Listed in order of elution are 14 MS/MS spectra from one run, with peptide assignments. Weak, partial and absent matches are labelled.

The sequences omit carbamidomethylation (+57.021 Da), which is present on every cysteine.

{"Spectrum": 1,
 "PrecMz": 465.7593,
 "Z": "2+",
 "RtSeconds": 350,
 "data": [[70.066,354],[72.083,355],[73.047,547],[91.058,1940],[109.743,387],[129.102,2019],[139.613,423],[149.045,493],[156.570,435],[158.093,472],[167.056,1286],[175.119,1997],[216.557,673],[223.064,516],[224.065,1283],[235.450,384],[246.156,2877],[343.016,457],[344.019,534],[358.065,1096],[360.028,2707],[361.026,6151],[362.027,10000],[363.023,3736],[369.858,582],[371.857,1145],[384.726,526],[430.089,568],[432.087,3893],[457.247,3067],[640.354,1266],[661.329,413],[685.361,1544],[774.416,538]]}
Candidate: RIGTQEAR (prob. 80%)
Marked peaks:
175.119,y1
246.156,y2
661.329,y6
774.416,y7
685.361,b6
158.093,y1-NH3
457.247,parent-NH3²⁺

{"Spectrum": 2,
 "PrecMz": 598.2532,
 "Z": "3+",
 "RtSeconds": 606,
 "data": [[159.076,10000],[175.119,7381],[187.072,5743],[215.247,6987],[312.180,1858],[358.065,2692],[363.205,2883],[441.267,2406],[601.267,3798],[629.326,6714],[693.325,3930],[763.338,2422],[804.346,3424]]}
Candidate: DAFEEHENQPHM(ox)HR (prob. 90%)
Molecular formula: C74H105N25O26S | Intensity explained: 65% | Bond coverage: 5 of 13
Marked peaks:
175.119,y1
312.180,y2
693.325,y5
601.267,y9²⁺
187.072,b2
629.326,y5-CH4SO
159.076,a2

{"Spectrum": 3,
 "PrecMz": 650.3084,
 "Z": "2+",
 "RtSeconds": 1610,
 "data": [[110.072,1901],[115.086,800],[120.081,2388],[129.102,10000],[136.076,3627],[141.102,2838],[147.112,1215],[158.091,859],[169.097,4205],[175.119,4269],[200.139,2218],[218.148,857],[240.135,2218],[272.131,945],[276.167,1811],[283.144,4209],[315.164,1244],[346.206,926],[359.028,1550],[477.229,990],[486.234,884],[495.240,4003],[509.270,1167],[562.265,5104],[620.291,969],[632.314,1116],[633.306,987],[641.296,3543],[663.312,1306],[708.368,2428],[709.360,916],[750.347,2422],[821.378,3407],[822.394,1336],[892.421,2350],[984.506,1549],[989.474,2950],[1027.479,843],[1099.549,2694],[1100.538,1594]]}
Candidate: unknown
A peptide near this m/z would explain some peaks: AKDYLAQYGAAK, 2+, precursor 649.84. Ions: y1 147.112, b2 200.139, y2 218.148, b3 315.164, y4 346.206, y5 509.270, y7 708.368, y10 1099.549

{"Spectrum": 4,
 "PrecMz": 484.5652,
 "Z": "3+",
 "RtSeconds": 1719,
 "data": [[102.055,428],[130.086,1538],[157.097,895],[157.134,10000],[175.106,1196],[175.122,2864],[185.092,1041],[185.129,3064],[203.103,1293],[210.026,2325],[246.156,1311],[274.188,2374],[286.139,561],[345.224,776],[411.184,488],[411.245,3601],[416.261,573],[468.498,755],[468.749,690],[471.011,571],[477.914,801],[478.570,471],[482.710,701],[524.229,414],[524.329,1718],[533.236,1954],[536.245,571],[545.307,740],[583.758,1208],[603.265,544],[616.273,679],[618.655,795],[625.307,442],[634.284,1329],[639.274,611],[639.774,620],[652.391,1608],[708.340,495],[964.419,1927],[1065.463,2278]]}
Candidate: unidentified

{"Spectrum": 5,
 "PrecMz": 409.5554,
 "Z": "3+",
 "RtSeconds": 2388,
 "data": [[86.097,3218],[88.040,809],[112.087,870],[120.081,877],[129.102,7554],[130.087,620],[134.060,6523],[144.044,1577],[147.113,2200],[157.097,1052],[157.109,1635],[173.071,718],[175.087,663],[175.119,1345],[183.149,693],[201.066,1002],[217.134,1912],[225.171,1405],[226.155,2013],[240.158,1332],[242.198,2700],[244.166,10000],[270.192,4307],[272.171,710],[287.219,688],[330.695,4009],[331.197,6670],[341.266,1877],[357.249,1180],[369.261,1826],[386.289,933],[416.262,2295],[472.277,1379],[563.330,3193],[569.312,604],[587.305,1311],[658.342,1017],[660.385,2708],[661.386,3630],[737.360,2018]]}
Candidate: not identified

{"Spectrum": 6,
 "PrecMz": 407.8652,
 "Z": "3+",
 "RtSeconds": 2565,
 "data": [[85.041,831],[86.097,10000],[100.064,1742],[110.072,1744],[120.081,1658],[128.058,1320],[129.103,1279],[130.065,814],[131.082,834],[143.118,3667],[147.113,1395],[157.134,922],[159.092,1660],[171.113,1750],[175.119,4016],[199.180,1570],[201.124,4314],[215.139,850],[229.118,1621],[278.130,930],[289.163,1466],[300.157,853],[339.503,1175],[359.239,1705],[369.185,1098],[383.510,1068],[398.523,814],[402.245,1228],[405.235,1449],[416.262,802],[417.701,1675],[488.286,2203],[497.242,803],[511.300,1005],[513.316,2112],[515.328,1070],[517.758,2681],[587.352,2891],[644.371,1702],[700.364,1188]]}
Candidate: not identified

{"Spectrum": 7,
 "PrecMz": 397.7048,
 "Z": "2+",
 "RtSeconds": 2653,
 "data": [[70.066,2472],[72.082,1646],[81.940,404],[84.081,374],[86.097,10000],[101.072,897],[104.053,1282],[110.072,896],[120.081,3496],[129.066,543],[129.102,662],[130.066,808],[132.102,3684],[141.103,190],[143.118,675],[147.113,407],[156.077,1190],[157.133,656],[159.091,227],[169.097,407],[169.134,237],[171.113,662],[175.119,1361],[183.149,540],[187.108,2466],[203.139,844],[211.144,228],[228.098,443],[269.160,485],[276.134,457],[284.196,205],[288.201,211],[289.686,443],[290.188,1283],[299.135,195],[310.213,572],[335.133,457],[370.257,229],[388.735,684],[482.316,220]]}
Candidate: GAFASSAAL (prob. 30%)
Marked peaks:
132.102,y1
203.139,y2
129.066,b2
276.134,b3
101.072,a2
86.097,imm(L/I)
120.081,imm(F)

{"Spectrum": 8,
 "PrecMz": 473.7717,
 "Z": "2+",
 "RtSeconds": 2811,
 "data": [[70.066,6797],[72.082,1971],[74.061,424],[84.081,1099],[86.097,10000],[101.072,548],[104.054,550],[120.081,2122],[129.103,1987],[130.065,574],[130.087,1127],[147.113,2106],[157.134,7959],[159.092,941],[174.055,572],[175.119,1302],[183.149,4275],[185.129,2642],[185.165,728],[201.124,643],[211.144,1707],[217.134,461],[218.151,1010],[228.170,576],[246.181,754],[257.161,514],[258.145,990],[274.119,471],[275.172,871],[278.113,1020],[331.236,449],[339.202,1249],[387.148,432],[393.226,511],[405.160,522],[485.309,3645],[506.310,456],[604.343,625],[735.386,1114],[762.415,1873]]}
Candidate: unidentified

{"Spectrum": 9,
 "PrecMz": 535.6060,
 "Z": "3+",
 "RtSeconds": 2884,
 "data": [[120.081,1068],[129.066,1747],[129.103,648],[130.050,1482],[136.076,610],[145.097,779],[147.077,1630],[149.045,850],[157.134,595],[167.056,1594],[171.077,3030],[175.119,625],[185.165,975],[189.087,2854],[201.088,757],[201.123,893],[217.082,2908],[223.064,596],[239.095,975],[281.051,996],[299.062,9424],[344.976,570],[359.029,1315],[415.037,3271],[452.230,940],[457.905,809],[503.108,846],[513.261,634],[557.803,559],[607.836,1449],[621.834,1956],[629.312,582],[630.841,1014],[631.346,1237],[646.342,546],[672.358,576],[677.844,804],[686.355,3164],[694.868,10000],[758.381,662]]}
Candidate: none found

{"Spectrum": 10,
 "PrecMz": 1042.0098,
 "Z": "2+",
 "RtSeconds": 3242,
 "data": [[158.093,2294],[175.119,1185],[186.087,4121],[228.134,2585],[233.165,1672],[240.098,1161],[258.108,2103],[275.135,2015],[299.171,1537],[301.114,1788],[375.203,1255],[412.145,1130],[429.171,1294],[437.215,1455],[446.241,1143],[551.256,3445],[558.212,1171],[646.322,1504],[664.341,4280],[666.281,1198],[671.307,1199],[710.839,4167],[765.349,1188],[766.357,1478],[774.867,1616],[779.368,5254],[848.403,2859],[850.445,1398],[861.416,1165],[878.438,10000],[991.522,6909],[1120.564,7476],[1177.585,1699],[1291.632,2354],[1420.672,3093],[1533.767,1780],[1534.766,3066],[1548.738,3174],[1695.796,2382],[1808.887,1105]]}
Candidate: none found

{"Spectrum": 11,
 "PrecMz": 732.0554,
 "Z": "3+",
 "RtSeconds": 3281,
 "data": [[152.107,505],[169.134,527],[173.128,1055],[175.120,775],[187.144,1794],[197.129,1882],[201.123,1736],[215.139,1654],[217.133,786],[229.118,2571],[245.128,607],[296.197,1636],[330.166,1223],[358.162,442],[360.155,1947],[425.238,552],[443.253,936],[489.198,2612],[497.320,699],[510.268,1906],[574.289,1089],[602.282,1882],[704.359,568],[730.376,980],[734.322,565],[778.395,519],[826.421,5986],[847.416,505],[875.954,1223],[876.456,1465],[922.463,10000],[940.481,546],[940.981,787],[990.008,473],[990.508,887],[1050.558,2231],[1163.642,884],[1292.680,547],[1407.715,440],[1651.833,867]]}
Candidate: no confident match

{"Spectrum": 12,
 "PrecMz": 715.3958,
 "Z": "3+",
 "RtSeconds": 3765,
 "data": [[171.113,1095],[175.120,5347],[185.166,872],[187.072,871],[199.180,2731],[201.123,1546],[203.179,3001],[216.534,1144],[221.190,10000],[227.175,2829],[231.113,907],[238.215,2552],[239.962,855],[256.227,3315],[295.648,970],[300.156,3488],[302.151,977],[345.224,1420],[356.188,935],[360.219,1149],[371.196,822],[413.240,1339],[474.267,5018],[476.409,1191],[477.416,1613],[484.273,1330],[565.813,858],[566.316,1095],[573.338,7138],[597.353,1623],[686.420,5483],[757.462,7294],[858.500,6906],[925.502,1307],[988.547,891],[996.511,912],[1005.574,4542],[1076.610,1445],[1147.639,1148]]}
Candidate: no reliable match
A peptide near this m/z would explain some peaks: ILADLAVNDAAAFTALVEVAR, 3+, precursor 715.07. Ions: y1 175.120, b2 227.175, y3 345.224, b4 413.240, y4 474.267, y5 573.338, y6 686.420, y7 757.462, y8 858.500, b9 925.502, y9 1005.574, y10 1076.610

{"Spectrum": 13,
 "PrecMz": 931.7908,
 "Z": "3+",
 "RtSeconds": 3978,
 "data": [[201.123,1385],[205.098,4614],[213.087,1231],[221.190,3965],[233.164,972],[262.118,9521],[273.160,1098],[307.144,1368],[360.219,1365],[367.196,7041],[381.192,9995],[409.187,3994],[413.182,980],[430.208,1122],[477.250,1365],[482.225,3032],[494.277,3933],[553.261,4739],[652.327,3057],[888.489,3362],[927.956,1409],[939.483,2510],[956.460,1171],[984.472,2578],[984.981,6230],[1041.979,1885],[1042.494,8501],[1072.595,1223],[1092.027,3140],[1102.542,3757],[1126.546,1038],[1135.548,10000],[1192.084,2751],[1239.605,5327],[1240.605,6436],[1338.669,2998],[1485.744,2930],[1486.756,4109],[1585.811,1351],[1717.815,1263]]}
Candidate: no reliable match
A peptide near this m/z would explain some peaks: GFGFISVDGGGPDVFVHYSSIVADGYK, 3+, precursor 930.79. Ions: b2 205.098, b3 262.118, y3 367.196, b4 409.187, y4 482.225, y5 553.261, y6 652.327, y9 939.483, y10 1102.542, y11 1239.605, y12 1338.669, y13 1485.744

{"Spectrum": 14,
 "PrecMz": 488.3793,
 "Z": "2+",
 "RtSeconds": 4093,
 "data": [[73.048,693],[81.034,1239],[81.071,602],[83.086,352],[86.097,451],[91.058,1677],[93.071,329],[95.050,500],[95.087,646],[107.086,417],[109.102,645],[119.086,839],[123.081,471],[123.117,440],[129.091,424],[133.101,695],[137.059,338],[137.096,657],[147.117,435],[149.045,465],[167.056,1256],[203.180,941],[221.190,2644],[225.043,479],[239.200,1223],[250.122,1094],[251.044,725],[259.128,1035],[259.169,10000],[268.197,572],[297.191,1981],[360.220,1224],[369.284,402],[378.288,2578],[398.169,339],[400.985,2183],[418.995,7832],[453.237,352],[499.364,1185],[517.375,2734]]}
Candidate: not identified

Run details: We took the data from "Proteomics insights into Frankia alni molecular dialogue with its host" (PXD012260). This one is from Frankia alni ACN14a. Sample conditions: strain: ACN14a. Proteins were subjected to digestion with trypsin. Instrument = Q Exactive.